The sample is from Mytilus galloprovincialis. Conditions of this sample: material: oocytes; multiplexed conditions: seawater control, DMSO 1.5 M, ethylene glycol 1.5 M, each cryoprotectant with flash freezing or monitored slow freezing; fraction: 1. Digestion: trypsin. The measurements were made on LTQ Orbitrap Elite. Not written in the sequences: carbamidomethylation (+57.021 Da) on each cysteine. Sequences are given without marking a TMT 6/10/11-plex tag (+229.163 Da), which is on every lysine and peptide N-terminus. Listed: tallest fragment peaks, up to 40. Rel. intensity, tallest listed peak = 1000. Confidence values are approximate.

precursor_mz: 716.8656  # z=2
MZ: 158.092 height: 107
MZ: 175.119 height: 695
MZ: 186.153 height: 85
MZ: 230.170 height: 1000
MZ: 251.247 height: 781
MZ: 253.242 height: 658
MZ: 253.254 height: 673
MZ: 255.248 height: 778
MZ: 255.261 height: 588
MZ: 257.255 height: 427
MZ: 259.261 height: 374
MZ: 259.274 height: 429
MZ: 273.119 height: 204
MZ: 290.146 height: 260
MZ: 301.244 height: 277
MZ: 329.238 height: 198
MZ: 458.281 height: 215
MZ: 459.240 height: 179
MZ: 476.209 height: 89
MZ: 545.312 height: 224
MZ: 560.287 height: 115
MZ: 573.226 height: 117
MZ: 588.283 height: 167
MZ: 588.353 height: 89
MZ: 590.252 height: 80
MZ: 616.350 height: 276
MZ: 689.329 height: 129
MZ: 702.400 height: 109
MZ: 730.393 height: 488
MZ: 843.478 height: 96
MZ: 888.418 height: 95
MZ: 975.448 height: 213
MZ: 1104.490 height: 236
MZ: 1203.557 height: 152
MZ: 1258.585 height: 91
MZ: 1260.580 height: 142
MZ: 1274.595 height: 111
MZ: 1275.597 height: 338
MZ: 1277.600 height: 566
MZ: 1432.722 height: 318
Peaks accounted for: y1 +R at 175.119; y2 +D at 290.146; y4 +GE at 476.209; y5 +N at 590.252; y8 +ANL at 888.418; y9 +S at 975.448; y10 +E at 1104.490; b1 +V at 329.238; b2 +E at 458.281; b3 +S at 545.312; b4 +A at 616.350; b5 +N at 730.393; b6 +L at 843.478; y1-NH3 at 158.092; y2-NH3 at 273.119; y5-NH3 at 573.226; a1 at 301.244; a4 at 588.353; a5 at 702.400; p at 1432.722; whole tag at 230.170
Suggested sequence: VESANLNGEDR 0.99
Molecular formula: C55[13C]4H98N17[15N]O23; Monoisotopic mass: 1431.7157 Da; Precursor error: +0.7 ppm; Share of listed intensity explained: 44%; Bond coverage: 9 of 10; Taxon: Mytilus galloprovincialis; Measured neutral mass: 1431.717 Da